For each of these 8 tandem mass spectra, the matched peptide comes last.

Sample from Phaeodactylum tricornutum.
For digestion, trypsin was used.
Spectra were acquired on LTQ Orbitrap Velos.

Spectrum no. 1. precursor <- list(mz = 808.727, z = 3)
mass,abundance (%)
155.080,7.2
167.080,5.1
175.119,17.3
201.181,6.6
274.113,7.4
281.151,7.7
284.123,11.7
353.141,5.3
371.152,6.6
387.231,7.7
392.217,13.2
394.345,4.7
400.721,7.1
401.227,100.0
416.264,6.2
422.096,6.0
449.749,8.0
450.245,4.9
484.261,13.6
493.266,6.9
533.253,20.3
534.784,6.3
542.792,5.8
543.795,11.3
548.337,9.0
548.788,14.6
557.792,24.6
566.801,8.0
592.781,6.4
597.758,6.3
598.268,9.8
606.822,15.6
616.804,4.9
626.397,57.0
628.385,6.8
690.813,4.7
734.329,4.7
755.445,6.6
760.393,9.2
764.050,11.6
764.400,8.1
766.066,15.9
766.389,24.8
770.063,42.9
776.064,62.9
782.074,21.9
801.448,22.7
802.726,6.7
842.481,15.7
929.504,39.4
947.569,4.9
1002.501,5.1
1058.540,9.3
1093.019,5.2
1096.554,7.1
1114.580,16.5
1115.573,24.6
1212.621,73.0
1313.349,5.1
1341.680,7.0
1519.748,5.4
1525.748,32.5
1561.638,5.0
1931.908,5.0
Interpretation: [iTRAQ8plex]-SRPSS[Phospho]PSEPGESSEPLLQR
Confidence: 90%
Lower-ranked matches: [iTRAQ8plex]-SRPS[Phospho]SPSEPGESSEPLLQR (prob. 5%)
The fragments leave the site open.
Molecular formula: C91[13C]7H163N29[15N]O39P
Intensity explained: 63%
Marked peaks for the leading candidate:
m/z 155.080: int(PG)
m/z 175.119: y1
m/z 284.123: int(EPG)
m/z 401.227: b5-98(2+)
m/z 416.264: y3
m/z 449.749: b6-98(2+)
m/z 493.266: b7-98(2+)
m/z 533.253: b7-18(2+)
m/z 548.337: b2
m/z 557.792: b8-98(2+)
m/z 598.268: b8-17(2+)
m/z 606.822: y11(2+)
m/z 626.397: y5
m/z 755.445: y6
m/z 776.064: precursor-98(3+)
m/z 801.448: b5-98
m/z 802.726: precursor-18(3+)
m/z 842.481: y7
m/z 929.504: y8
m/z 1058.540: y9
m/z 1114.580: b8-98
m/z 1115.573: y10
m/z 1212.621: y11
m/z 1341.680: y12
m/z 1525.748: y14

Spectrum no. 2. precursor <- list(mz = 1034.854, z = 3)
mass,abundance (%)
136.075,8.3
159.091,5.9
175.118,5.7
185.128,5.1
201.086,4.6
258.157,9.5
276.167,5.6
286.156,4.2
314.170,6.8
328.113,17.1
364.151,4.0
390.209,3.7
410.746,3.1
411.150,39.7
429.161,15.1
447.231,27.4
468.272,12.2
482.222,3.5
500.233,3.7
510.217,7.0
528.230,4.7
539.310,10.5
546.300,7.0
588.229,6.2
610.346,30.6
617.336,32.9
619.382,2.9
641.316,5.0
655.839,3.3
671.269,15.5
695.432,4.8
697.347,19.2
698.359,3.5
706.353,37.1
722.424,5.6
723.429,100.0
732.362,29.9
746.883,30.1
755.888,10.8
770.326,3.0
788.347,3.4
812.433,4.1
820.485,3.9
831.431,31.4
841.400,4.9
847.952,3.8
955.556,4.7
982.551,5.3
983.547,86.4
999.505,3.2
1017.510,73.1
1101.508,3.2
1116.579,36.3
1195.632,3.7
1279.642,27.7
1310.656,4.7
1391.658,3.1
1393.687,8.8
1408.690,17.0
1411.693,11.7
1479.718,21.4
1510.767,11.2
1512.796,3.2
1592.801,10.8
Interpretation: [iTRAQ8plex]-YAALPYPDDTVLAEYVWVDAVGNTR
Confidence: 99%
Molecular formula: C136[13C]7H212N33[15N]O43
Intensity explained: 77%
Marked peaks:
m/z 136.075: Imm-Y
m/z 159.091: Imm-W
m/z 175.118: y1
m/z 185.128: int(AL)
m/z 201.086: int(AE)
m/z 258.157: y2-18
m/z 276.167: y2
m/z 286.156: int(VW)
m/z 314.170: int(LAE)
m/z 328.113: int(PDD)
m/z 364.151: int(AEY)
m/z 390.209: y3
m/z 429.161: int(PDDT)
m/z 447.231: y4
m/z 468.272: b1
m/z 528.230: int(PDDTV)
m/z 539.310: b2
m/z 546.300: y5
m/z 588.229: int(PYPDD)
m/z 610.346: b3
m/z 617.336: y6
m/z 641.316: int(PDDTVL)
m/z 723.429: b4
m/z 732.362: y7
m/z 820.485: b5
m/z 831.431: y8
m/z 955.556: a6
m/z 983.547: b6
m/z 999.505: y9-18
m/z 1017.510: y9
m/z 1116.579: y10
m/z 1195.632: b8
m/z 1279.642: y11
m/z 1310.656: b9
m/z 1391.658: y12-17
m/z 1393.687: b10-18
m/z 1408.690: y12
m/z 1411.693: b10
m/z 1479.718: y13
m/z 1510.767: b11
m/z 1592.801: y14

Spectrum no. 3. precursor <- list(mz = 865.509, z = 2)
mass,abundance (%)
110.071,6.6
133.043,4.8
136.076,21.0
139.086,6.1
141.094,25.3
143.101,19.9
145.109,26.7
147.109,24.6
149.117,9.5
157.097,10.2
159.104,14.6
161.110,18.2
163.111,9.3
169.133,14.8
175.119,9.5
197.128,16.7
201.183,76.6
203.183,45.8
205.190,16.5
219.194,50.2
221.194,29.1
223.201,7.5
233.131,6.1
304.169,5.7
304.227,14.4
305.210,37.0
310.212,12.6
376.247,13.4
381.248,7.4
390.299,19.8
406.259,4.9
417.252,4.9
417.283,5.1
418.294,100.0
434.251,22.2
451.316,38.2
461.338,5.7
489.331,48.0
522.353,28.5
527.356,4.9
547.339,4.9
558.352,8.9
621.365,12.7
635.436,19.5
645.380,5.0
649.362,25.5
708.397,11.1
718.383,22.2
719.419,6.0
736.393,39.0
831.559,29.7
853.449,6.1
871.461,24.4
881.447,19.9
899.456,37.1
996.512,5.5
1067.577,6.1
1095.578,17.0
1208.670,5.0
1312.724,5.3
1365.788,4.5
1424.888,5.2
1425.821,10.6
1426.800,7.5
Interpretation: [iTRAQ8plex]-LAC[Carbamidomethyl]SYPVLAK[iTRAQ8plex]
Confidence: 99%
Molecular formula: C65[13C]14H132N18[15N]2O20S
Intensity explained: 54%
Marked peaks:
m/z 133.043: Imm-C(cam)
m/z 136.076: Imm-Y
m/z 169.133: int(PV-28)
m/z 197.128: int(PV)
m/z 305.210: cleaved tag
m/z 310.212: int(PVL)
m/z 381.248: int(PVLA)
m/z 390.299: a1
m/z 418.294: b1
m/z 451.316: y1
m/z 461.338: a2
m/z 489.331: b2
m/z 522.353: y2
m/z 621.365: a3
m/z 635.436: y3
m/z 649.362: b3
m/z 708.397: a4
m/z 718.383: b4-18
m/z 736.393: b4
m/z 831.559: y5
m/z 871.461: a5
m/z 881.447: b5-18
m/z 899.456: b5
m/z 996.512: b6
m/z 1067.577: a7
m/z 1095.578: b7
m/z 1208.670: b8
m/z 1312.724: y9

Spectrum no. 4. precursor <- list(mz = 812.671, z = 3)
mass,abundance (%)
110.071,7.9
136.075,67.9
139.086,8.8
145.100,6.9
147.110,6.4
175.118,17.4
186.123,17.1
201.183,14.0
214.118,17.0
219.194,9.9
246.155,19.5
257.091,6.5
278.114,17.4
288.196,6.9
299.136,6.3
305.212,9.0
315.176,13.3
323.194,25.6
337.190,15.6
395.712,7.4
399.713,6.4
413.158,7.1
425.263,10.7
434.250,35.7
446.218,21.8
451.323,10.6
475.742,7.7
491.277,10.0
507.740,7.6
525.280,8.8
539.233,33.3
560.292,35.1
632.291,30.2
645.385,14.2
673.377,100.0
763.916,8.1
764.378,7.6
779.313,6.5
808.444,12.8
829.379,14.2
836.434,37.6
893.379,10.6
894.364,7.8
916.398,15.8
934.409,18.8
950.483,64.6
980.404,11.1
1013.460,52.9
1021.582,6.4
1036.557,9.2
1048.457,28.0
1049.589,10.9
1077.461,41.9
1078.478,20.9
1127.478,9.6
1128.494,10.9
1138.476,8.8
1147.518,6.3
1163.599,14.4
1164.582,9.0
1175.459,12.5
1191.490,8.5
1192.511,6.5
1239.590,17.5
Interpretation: [iTRAQ8plex]-EGS[Phospho]LYNVNPSNM[Oxidation]WMS[Phospho]AR
Confidence: 99%
Molecular formula: C90[13C]7H152N27[15N]O37P2S2
Intensity explained: 65%
Marked peaks:
m/z 136.075: Imm-Y
m/z 175.118: y1
m/z 186.123: int(NV-28)
m/z 214.118: int(NV)
m/z 246.155: y2
m/z 278.114: int(YN)
m/z 299.136: int(NPS)
m/z 305.212: cleaved tag
m/z 315.176: y3-98
m/z 413.158: y3
m/z 434.250: b1
m/z 446.218: y4-98
m/z 491.277: b2
m/z 539.233: y9-98(2+)
m/z 560.292: b3-98
m/z 632.291: y5-98
m/z 673.377: b4-98
m/z 779.313: y6-98
m/z 836.434: b5-98
m/z 893.379: y7-98
m/z 916.398: b5-18
m/z 934.409: b5
m/z 950.483: b6-98
m/z 980.404: y8-98
m/z 1048.457: b6
m/z 1077.461: y9-98
m/z 1147.518: b7
m/z 1163.599: b8-98
m/z 1175.459: y9
m/z 1191.490: y10-98

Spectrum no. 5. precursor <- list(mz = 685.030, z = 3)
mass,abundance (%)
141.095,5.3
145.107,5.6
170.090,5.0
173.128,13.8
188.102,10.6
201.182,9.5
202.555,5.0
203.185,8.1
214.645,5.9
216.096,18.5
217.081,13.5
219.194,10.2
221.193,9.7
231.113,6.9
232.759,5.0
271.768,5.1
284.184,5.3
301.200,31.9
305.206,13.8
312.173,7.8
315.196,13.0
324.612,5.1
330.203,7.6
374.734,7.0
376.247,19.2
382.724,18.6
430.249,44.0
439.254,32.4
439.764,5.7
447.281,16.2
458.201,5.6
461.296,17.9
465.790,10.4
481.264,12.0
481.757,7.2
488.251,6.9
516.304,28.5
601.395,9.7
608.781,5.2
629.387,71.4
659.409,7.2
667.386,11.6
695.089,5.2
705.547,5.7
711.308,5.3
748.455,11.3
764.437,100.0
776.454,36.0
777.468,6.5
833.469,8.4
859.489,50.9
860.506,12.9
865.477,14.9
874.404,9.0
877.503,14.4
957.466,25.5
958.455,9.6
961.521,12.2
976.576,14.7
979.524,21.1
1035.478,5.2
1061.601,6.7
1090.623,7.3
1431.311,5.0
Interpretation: [iTRAQ8plex]-AAS[Phospho]LFTVNTPK[iTRAQ8plex]ES
Confidence: 99%
Molecular formula: C74[13C]14H146N21[15N]2O30P
Intensity explained: 49%
Marked peaks:
m/z 188.102: int(NT-28)
m/z 216.096: int(NT)
m/z 217.081: y2-18
m/z 376.247: b1
m/z 382.724: y4(2+)
m/z 447.281: b2
m/z 481.264: y6-18(2+)
m/z 481.757: y6-17(2+)
m/z 516.304: b3-98
m/z 629.387: b4-98
m/z 667.386: y3
m/z 764.437: y4
m/z 776.454: b5-98
m/z 865.477: y5
m/z 877.503: b6-98
m/z 957.466: b6-18
m/z 961.521: y6-18
m/z 976.576: b7-98
m/z 979.524: y6

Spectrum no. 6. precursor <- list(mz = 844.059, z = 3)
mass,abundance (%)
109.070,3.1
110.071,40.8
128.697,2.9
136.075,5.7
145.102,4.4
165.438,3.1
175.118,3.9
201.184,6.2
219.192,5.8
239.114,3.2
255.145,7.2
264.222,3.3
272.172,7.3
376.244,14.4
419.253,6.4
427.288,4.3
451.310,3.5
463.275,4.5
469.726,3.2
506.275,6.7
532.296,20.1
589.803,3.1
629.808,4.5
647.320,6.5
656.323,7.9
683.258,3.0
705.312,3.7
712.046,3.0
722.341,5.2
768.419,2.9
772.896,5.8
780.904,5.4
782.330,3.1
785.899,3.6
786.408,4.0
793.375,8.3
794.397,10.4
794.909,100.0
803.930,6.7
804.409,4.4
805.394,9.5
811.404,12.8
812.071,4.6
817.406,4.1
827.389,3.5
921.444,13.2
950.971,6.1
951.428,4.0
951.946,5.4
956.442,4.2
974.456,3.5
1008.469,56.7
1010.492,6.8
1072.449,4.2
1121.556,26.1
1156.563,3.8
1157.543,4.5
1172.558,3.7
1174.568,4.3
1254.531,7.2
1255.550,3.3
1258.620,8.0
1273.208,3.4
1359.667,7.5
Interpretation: [iTRAQ8plex]-ASS[Phospho]PESEVTHISQASEFSPR
Confidence: 85%
Lower-ranked matches: [iTRAQ8plex]-ASSPES[Phospho]EVTHISQASEFSPR (prob. 10%)
The fragments leave the site open.
Molecular formula: C97[13C]7H165N29[15N]O41P
Intensity explained: 53%
Marked peaks for the leading candidate:
m/z 110.071: Imm-H
m/z 175.118: y1
m/z 239.114: int(TH)
m/z 255.145: y2-17
m/z 272.172: y2
m/z 376.244: b1
m/z 463.275: b2
m/z 506.275: y4
m/z 532.296: b3-98
m/z 629.808: y11(2+)
m/z 656.323: b10-98(2+)
m/z 705.312: b10(2+)
m/z 722.341: y6
m/z 793.375: y7
m/z 794.397: y14(2+)
m/z 811.404: precursor-98(3+)
m/z 921.444: y8
m/z 950.971: y17(2+)
m/z 974.456: b7-98
m/z 1008.469: y9
m/z 1072.449: b7
m/z 1121.556: y10
m/z 1174.568: b9-98
m/z 1254.531: b9-18
m/z 1258.620: y11
m/z 1359.667: y12

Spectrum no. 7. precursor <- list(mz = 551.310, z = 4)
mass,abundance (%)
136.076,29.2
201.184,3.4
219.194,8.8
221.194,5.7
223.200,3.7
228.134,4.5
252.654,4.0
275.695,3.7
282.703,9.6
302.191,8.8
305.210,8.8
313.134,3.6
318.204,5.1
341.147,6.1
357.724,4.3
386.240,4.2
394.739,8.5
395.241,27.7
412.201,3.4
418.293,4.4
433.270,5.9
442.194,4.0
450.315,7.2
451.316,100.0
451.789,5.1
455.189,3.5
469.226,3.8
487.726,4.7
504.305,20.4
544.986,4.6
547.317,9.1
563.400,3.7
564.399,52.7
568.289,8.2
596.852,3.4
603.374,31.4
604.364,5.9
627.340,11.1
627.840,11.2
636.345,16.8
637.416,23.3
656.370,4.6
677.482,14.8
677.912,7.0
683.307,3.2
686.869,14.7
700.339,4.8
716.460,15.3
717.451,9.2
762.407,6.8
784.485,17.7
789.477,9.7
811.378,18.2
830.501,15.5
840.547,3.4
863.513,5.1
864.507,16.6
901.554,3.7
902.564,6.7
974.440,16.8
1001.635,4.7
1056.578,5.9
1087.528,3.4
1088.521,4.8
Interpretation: [iTRAQ8plex]-QAVINPENTFFSVK[iTRAQ8plex]
Confidence: 99%
Molecular formula: C87[13C]14H160N24[15N]2O28
Intensity explained: 38%
Marked peaks:
m/z 275.695: y2(2+)
m/z 305.210: cleaved tag
m/z 341.147: int(NPE)
m/z 433.270: b1
m/z 442.194: int(PENT)
m/z 451.316: y1
m/z 455.189: int(NPEN)
m/z 504.305: b2
m/z 603.374: b3
m/z 637.416: y3
m/z 686.869: y9(2+)
m/z 716.460: b4
m/z 784.485: y4
m/z 830.501: b5

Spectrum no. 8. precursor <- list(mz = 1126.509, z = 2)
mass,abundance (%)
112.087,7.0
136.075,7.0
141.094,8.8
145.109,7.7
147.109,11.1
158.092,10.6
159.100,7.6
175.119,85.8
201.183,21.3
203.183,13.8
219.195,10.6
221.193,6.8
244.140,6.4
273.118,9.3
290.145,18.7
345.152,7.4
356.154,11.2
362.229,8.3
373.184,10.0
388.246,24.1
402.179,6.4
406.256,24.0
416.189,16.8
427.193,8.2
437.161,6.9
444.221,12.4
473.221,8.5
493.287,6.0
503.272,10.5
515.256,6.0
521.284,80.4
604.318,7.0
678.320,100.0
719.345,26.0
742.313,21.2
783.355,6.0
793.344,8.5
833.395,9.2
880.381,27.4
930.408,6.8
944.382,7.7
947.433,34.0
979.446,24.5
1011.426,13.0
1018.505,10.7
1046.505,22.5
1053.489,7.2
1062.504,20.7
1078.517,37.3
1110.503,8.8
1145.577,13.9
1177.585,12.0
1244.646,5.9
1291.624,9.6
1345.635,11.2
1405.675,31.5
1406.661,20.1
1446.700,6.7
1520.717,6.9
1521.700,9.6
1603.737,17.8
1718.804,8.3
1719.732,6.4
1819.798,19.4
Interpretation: [iTRAQ8plex]-TDM[Oxidation]DNNVVVSDYAAM[Oxidation]DR
Confidence: 99%
Molecular formula: C84[13C]7H146N25[15N]O36S2
Intensity explained: 67%
Marked peaks:
m/z 112.087: Imm-R-17
m/z 136.075: Imm-Y
m/z 158.092: y1-17
m/z 175.119: y1
m/z 273.118: y2-17
m/z 290.145: y2
m/z 373.184: y3-64
m/z 406.256: b1
m/z 444.221: y4-64
m/z 493.287: a2
m/z 503.272: b2-18
m/z 515.256: y5-64
m/z 521.284: b2
m/z 678.320: y12(2+)
m/z 719.345: b4-64
m/z 742.313: y6
m/z 783.355: b4
m/z 793.344: y7-64
m/z 833.395: b5-64
m/z 880.381: b5-17
m/z 944.382: y8
m/z 947.433: b6-64
m/z 979.446: y9-64
m/z 1011.426: b6
m/z 1046.505: b7-64
m/z 1078.517: y10-64
m/z 1110.503: b7
m/z 1145.577: b8-64
m/z 1177.585: y11-64
m/z 1244.646: b9-64
m/z 1291.624: b9-17
m/z 1405.675: y13-64
m/z 1446.700: b11-64